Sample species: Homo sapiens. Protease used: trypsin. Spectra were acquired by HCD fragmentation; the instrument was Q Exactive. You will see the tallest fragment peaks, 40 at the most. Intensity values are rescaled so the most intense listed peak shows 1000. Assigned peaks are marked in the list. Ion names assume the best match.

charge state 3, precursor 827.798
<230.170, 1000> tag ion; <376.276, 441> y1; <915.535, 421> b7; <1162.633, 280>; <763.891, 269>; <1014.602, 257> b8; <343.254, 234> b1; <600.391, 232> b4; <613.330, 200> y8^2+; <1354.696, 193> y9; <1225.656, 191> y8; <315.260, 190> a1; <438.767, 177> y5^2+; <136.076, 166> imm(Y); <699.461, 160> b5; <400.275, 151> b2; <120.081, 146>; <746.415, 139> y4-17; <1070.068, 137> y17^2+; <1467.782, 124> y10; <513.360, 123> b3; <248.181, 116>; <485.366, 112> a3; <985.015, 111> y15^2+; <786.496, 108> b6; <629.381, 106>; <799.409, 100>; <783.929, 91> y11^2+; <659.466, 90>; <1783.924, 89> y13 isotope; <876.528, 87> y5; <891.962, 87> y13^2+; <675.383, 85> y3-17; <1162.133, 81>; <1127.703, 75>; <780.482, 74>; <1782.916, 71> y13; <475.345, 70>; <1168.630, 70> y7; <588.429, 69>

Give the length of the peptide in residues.
Residues: 18.

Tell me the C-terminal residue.
K = lysine.

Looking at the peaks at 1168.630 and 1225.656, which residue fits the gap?
The gap equals 57.026 and corresponds to glycine (G), which has a residue mass of 57.021.

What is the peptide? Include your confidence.
[TMT6plex]-IGLSVSEVIEGYEIAC[Carbamidomethyl]RK[TMT6plex]
Estimated confidence: confident

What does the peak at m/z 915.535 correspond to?
That's b7 at m/z 915.535, in other words the first 7 residues (IGLSVSE), charge 1+.

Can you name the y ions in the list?
y1, y5, y7, y8, y9, y10, y11, y13, y15 and y17.